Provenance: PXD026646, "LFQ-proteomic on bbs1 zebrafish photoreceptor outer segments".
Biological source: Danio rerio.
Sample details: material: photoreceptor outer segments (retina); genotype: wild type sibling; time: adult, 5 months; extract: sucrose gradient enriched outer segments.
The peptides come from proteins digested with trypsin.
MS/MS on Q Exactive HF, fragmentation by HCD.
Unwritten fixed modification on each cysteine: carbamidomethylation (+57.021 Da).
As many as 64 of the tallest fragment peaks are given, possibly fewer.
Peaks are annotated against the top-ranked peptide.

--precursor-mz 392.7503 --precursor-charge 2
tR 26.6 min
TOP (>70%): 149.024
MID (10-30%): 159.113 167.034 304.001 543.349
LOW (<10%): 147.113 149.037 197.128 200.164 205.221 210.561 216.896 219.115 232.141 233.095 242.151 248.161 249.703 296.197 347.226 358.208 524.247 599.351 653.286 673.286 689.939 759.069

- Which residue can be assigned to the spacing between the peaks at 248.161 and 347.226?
  The distance between the peaks is 99.065, which fits the residue mass of valine (V), 99.068.

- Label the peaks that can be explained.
  y5 543.349
y2 248.161
b2 242.151
y1 147.113
y3 347.226

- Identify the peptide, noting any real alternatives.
  LQPVVTK - fairly high

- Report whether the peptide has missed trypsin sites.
  None were missed.